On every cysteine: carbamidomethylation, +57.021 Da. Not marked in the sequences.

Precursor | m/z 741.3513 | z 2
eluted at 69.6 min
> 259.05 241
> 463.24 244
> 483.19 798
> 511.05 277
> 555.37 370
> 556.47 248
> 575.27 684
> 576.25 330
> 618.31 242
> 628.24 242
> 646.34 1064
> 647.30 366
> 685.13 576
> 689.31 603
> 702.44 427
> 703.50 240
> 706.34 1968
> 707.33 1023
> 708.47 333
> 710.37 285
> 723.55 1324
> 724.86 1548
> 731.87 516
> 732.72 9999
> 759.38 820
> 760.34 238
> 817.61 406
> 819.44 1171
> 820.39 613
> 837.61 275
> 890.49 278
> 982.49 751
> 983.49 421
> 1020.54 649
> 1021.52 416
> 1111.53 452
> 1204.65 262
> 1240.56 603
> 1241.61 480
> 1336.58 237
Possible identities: {"QLEEYIMENANK": "99%"}
PTMs: none | Chemical formula: C63H100N16O23S | Theoretical neutral mass: 1480.6868 Da | Cleavages seen: 6 of 11 | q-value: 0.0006 | Neutral mass: 1480.688 Da
Identified fragments:
483.19	b4-NH3
575.27	y5
576.25	y5 iso1
646.34	b5-NH3
647.30	b5-NH3 iso1
689.31	y6-NH3
706.34	y6
707.33	y6 iso1
732.72	p-H2O²⁺
759.38	b6-NH3
760.34	b6-NH3 iso1
819.44	y7
820.39	y7 iso1
890.49	b7-NH3
982.49	y8
983.49	y8 iso1
1111.53	y9
1204.65	b10-NH3
1240.56	y10
1241.61	y10 iso1
1336.58	y11-NH3

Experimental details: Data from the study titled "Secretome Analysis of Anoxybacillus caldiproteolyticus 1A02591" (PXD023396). This sample is of Thermaerobacillus caldiproteolyticus origin. Experimental condition: strain: 1A02591; material: culture supernatant (secretome); medium: casein medium (0.3% casein, 0.2% yeast extract, artificial seawater, pH 7.5); time: 12 h growth at 55°C; extract: TCA/acetone precipitated proteins, trypsin digest; genome: JAEILW000000000. Digested with trypsin. Acquisition: CID on LTQ Orbitrap Elite. Fragment masses are of low resolution, good to about 0.5 m/z.